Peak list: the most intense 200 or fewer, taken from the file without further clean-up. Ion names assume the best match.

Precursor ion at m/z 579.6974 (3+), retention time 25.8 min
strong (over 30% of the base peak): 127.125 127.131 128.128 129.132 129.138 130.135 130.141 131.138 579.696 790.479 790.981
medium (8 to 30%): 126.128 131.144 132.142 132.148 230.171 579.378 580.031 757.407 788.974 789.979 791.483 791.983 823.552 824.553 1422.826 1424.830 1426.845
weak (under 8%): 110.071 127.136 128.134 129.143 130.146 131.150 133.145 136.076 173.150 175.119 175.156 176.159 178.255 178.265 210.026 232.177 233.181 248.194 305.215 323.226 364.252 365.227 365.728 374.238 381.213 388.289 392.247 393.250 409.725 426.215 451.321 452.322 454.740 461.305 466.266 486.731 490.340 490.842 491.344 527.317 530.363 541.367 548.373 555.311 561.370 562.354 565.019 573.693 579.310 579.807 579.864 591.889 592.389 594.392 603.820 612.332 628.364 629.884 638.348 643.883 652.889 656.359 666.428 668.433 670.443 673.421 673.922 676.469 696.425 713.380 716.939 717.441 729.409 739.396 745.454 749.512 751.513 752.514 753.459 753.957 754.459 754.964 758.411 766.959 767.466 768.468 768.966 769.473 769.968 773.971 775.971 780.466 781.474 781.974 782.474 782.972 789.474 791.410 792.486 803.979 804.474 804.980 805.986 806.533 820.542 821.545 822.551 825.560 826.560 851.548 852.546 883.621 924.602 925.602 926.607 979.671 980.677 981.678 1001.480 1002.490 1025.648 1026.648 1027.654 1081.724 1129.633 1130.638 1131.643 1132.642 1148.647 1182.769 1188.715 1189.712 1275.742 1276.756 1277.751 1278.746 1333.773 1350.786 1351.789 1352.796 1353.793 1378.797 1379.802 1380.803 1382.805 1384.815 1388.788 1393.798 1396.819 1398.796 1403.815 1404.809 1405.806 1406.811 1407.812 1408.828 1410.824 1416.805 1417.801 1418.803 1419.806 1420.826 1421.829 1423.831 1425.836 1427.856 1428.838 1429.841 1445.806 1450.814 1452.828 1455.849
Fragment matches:
reporter: 126.128
reporter: 127.125
reporter: 127.131
reporter: 127.136
reporter: 128.128
reporter: 128.134
reporter: 129.132
reporter: 129.138
reporter: 129.143
reporter: 130.135
reporter: 130.141
reporter: 130.146
reporter: 131.138
reporter: 131.144
reporter: 131.150
reporter: 132.142
reporter: 132.148
reporter: 133.145
Imm-Y: 136.076
tag ion: 305.215
a1: 364.252
b1: 392.247
b1 isotope: 393.250
y1: 451.321
y1 isotope: 452.322
y3++: 490.842
y3++ isotope: 491.344
a2: 527.317
y4++: 541.367
b2: 555.311
precursor-H2O+++: 573.693
precursor+++: 579.696
precursor+++ isotope: 580.031
y5++: 591.889
y5++ isotope: 592.389
a3: 628.364
b3-H2O: 638.348
b6++: 643.883
b3: 656.359
y6++: 673.421
y6++ isotope: 673.922
a4: 729.409
b4-H2O: 739.396
b4: 757.407
b4 isotope: 758.411
y2: 883.621
y3: 980.677
y3 isotope: 981.678
y4: 1081.724
y5: 1182.769
Best hit: (+304.21)-SYTTPK(+304.21)K(+304.21)
Probability correct: 0.99
Backbone bonds with an ion: 6 of 6; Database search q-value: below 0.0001; Protein match: Ubiquitin-ribosomal protein eS31 fusion protein (Rps27a, P62983); Position in protein: 84-90; Neutral mass: 1736.070 Da; Stretches of unproven order: none

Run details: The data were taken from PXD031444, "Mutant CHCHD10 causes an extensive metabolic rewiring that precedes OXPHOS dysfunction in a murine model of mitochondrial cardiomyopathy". The sample under study is from Mus musculus. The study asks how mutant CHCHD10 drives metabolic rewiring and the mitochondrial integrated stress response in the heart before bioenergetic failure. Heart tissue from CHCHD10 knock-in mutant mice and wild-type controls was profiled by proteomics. The sample was digested using trypsin. Which instrument and fragmentation? Orbitrap Fusion Lumos and HCD.